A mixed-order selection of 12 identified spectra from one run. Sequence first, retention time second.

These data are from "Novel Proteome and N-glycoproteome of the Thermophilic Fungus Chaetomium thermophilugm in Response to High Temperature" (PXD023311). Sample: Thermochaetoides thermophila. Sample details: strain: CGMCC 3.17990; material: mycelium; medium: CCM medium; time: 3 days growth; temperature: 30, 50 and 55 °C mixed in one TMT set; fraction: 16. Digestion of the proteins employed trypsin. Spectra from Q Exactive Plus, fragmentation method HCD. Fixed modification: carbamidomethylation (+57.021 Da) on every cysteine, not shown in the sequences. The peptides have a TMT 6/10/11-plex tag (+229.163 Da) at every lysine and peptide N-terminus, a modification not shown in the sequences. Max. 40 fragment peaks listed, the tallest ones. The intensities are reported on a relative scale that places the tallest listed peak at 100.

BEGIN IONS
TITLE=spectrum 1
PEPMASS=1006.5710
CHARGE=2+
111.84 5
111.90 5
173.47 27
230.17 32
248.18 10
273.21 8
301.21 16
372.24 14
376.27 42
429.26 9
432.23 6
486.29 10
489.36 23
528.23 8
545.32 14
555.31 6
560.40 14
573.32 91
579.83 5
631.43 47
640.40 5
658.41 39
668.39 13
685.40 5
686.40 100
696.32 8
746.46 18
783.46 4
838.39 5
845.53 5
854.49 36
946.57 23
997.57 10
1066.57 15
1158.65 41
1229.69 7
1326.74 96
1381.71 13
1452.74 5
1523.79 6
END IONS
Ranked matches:
  AAGGSIPAPDTVDAAIK: near certain, 99%
Fragment assignments: cleaved tag = 230.17; a1 = 273.21; b1 = 301.21; b2 = 372.24; y1 = 376.27; b3 = 429.26; b4 = 486.29; y2 = 489.36; int. PDTVD = 528.23; a5 = 545.32; b5-H2O = 555.31; y3 = 560.40; b5 = 573.32; y9++ = 579.83; y4 = 631.43; a6 = 658.41; b6-H2O = 668.39; b6 = 686.40; y5 = 746.46; b7 = 783.46; y6 = 845.53; b8 = 854.49; y7 = 946.57; precursor-H2O++ = 997.57; b10 = 1066.57; y9 = 1158.65; y10 = 1229.69; y11 = 1326.74; b13 = 1381.71; b14 = 1452.74; b15 = 1523.79
Retention time: 21.8 min

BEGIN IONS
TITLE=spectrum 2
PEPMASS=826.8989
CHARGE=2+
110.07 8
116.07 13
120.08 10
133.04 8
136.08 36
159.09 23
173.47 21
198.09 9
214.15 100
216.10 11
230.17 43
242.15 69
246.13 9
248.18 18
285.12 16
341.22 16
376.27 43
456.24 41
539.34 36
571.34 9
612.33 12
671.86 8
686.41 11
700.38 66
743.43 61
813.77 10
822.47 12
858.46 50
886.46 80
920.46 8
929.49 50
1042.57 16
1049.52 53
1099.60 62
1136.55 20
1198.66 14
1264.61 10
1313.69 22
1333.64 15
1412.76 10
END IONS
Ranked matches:
  VQNEWYSQCIP: near certain, 99%
Fragment assignments: y1 = 116.07; Imm-C(cam) = 133.04; Imm-Y = 136.08; Imm-W = 159.09; cleaved tag = 230.17; b3 = 571.34; b4 = 700.38; b5 = 886.46; b6 = 1049.52; b7 = 1136.55; b8 = 1264.61
Retention time: 29.0 min

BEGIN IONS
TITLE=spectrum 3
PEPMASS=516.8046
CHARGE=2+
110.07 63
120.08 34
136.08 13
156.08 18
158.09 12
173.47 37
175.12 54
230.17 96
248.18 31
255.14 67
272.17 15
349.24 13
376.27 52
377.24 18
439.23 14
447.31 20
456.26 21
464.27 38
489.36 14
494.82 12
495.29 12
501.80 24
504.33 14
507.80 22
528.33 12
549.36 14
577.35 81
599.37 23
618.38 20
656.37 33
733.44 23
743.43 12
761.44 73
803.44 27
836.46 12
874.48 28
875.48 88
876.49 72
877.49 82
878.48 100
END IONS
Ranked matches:
  FSLPSPR: near certain, 99%
Fragment assignments: Imm-F = 120.08; y1-NH3 = 158.09; y1 = 175.12; cleaved tag = 230.17; y2-NH3 = 255.14; y2 = 272.17; a1 = 349.24; b1 = 377.24; y4-NH3 = 439.23; y4 = 456.26; b2 = 464.27; precursor-H2O++ = 507.80; a3 = 549.36; b3 = 577.35; y6 = 656.37; a5 = 733.44; b5-H2O = 743.43; b5 = 761.44
Retention time: 21.7 min

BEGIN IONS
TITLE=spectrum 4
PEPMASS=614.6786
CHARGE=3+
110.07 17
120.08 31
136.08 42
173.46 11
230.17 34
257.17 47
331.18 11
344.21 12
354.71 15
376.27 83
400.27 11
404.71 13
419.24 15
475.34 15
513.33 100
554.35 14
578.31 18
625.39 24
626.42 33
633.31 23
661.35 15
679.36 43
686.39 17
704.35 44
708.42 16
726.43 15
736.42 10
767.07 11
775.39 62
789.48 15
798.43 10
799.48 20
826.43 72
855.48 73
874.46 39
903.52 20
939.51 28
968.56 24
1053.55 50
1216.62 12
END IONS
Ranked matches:
  SNFTFLNYLHK: near certain, 99%
Fragment assignments: Imm-H = 110.07; Imm-F = 120.08; Imm-Y = 136.08; cleaved tag = 230.17; y2++ = 257.17; y1 = 376.27; y2 = 513.33; b3 = 578.31; y3 = 626.42; b4-H2O = 661.35; b4 = 679.36; y4 = 789.48; a5 = 798.43; b5 = 826.43; y5 = 903.52; b6 = 939.51; b7 = 1053.55; b8 = 1216.62
Retention time: 29.9 min

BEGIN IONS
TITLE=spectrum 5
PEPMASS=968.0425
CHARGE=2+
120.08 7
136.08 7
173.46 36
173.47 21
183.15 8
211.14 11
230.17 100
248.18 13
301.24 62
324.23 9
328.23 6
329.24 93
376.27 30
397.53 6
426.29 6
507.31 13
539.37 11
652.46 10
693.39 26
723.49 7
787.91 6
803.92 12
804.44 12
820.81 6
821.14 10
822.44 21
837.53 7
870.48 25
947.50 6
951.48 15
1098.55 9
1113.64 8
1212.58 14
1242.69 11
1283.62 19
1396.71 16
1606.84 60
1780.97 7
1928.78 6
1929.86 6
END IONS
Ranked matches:
  VPILANFEEWMK: near certain, 99%
Fragment assignments: Imm-F = 120.08; int. PI-CO = 183.15; int. PI = 211.14; cleaved tag = 230.17; a1 = 301.24; int. PIL = 324.23; b1 = 329.24; y1 = 376.27; b2 = 426.29; y2 = 507.31; b3 = 539.37; b4 = 652.46; y3 = 693.39; b5 = 723.49; y11++ = 803.92; y4 = 822.44; b6 = 837.53; y5 = 951.48; y6 = 1098.55; b8 = 1113.64; y7 = 1212.58; b9 = 1242.69; y8 = 1283.62; y9 = 1396.71; y11 = 1606.84
Retention time: 36.3 min

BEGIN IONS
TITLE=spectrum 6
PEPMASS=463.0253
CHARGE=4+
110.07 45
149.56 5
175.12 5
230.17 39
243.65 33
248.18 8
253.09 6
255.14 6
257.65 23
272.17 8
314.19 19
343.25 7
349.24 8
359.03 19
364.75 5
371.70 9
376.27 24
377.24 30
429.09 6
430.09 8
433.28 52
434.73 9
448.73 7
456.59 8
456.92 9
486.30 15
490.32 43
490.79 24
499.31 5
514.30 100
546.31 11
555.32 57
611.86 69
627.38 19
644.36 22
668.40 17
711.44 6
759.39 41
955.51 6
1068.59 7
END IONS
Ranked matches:
  FHLLEDHKVPR: near certain, 99%
Fragment assignments: Imm-H = 110.07; y1 = 175.12; cleaved tag = 230.17; int. DH = 253.09; y2-NH3 = 255.14; b2++ = 257.65; y2 = 272.17; b3++ = 314.19; a1 = 349.24; y4++ = 364.75; b1 = 377.24; y5++ = 433.28; a2 = 486.30; y6++ = 490.79; b2 = 514.30; y7-H2O++ = 546.31; y7++ = 555.32; y8++ = 611.86; b3 = 627.38; y9++ = 668.40
Retention time: 16.2 min

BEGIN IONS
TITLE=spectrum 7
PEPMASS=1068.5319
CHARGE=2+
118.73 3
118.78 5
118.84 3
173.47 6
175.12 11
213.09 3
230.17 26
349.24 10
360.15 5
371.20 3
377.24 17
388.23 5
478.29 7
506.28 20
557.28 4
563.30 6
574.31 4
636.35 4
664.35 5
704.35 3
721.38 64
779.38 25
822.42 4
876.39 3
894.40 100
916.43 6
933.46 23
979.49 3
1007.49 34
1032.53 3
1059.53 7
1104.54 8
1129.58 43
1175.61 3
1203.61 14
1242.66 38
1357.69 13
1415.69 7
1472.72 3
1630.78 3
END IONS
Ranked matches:
  FEGTDDIPVPDFWGGVR: near certain, 99%
Fragment assignments: y1 = 175.12; int. PD = 213.09; cleaved tag = 230.17; a1 = 349.24; int. PDF = 360.15; y4-NH3 = 371.20; b1 = 377.24; y4 = 388.23; a2 = 478.29; b2 = 506.28; y5-NH3 = 557.28; b3 = 563.30; y5 = 574.31; a4 = 636.35; b4 = 664.35; y6-NH3 = 704.35; y6 = 721.38; b5 = 779.38; b6-H2O = 876.39; b6 = 894.40; y8-NH3 = 916.43; y8 = 933.46; a7 = 979.49; b7 = 1007.49; y9 = 1032.53; precursor-H2O++ = 1059.53; b8 = 1104.54; y10 = 1129.58; a9 = 1175.61; b9 = 1203.61; y11 = 1242.66; y12 = 1357.69; b11 = 1415.69; y13 = 1472.72; y15 = 1630.78
Retention time: 33.8 min

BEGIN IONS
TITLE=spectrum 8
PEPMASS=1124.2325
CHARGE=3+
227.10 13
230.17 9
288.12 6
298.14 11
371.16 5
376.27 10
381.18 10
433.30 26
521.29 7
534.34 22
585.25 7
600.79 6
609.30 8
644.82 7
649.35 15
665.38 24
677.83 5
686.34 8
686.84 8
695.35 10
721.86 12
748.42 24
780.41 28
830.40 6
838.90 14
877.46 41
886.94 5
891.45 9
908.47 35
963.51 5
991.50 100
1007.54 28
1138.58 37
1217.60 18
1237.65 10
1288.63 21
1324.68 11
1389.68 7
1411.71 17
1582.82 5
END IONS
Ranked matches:
  YQQVENPEATADTLGISSVMVQDMTGK: near certain, 99%
Fragment assignments: int. PE = 227.10; cleaved tag = 230.17; int. TAD = 288.12; int. PEA = 298.14; y1 = 376.27; y2 = 433.30; b2 = 521.29; y3 = 534.34; int. PEATAD = 585.25; b3 = 649.35; y4 = 665.38; b4 = 748.42; y5 = 780.41; b5 = 877.46; y6-NH3 = 891.45; y6 = 908.47; a6 = 963.51; b6 = 991.50; y7 = 1007.54; y8 = 1138.58; b8 = 1217.60; y9 = 1237.65; b9 = 1288.63; y10 = 1324.68; b10 = 1389.68; y11 = 1411.71
Retention time: 33.5 min

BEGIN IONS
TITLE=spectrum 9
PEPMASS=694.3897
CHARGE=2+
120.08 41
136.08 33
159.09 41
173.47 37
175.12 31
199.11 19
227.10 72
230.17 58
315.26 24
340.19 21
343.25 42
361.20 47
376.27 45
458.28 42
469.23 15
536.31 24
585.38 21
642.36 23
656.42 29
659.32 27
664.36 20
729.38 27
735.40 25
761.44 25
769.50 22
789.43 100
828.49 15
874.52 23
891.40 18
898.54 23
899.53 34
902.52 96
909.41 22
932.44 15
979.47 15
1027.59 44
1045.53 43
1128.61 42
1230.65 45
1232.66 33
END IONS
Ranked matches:
  ILEAIEEWR: near certain, 99%
Fragment assignments: Imm-W = 159.09; y1 = 175.12; cleaved tag = 230.17; a1 = 315.26; b1 = 343.25; y2 = 361.20; b3 = 585.38; b4 = 656.42; b5 = 769.50; b6 = 898.54; y7 = 932.44; b7 = 1027.59; y8 = 1045.53
Retention time: 34.2 min

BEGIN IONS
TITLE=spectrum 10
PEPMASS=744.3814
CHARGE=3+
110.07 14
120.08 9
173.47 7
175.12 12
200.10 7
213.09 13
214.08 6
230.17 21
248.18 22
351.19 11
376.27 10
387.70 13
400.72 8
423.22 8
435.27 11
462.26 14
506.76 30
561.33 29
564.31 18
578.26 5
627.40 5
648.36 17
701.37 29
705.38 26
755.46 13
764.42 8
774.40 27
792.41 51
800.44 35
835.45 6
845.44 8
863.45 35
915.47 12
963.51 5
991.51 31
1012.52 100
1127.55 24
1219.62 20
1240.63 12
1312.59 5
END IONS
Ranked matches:
  TMVSGSAQLDPDVHEFLR: near certain, 99%
Fragment assignments: Imm-H = 110.07; Imm-F = 120.08; y1 = 175.12; int. AQ = 200.10; int. DP = 213.09; cleaved tag = 230.17; y5++ = 351.19; y6++ = 400.72; y3 = 435.27; b2 = 462.26; y8++ = 506.76; b3 = 561.33; y4 = 564.31; int. PDVHE = 578.26; b4 = 648.36; y5 = 701.37; b5 = 705.38; a6 = 764.42; b6-H2O = 774.40; b6 = 792.41; y6 = 800.44; a7 = 835.45; b7-H2O = 845.44; b7 = 863.45; y7 = 915.47; a8 = 963.51; b8 = 991.51; y8 = 1012.52; y9 = 1127.55; b10 = 1219.62; y10 = 1240.63
Retention time: 24.6 min

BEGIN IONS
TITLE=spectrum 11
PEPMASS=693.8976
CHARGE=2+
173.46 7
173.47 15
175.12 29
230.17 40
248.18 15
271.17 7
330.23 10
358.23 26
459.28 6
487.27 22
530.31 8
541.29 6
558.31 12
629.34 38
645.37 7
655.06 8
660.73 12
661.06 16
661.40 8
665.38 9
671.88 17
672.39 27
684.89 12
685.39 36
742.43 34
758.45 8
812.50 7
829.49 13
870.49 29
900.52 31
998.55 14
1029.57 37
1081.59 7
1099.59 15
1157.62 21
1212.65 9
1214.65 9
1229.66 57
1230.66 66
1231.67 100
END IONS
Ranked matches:
  QEAALQQTIR: near certain, 99%
Fragment assignments: y1 = 175.12; cleaved tag = 230.17; y2-NH3 = 271.17; a1 = 330.23; b1 = 358.23; a2 = 459.28; b2 = 487.27; a3 = 530.31; b3 = 558.31; b4 = 629.34; y5 = 645.37; precursor-H2O++ = 684.89; precursor-NH3++ = 685.39; b5 = 742.43; y6 = 758.45; y7 = 829.49; b6 = 870.49; y8 = 900.52; b7 = 998.55; y9 = 1029.57; b8-H2O = 1081.59; b8 = 1099.59
Retention time: 14.2 min

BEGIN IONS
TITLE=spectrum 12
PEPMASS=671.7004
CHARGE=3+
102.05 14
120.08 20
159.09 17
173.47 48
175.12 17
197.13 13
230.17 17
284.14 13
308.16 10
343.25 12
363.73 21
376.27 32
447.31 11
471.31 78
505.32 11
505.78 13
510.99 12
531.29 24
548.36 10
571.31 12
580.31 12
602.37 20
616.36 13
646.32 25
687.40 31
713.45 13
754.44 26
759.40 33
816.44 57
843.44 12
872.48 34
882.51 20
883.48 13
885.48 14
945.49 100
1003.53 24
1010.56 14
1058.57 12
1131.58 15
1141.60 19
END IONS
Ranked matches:
  LQPWQQMLLDLQDR: very likely, 90%
Fragment assignments: Imm-W = 159.09; y1 = 175.12; cleaved tag = 230.17; b1 = 343.25; b2 = 471.31; y4 = 531.29; y5 = 646.32; b4 = 754.44; y6 = 759.40; y7 = 872.48; b5 = 882.51; y8 = 1003.53; b6 = 1010.56; y9 = 1131.58; b7 = 1141.60
Retention time: 35.5 min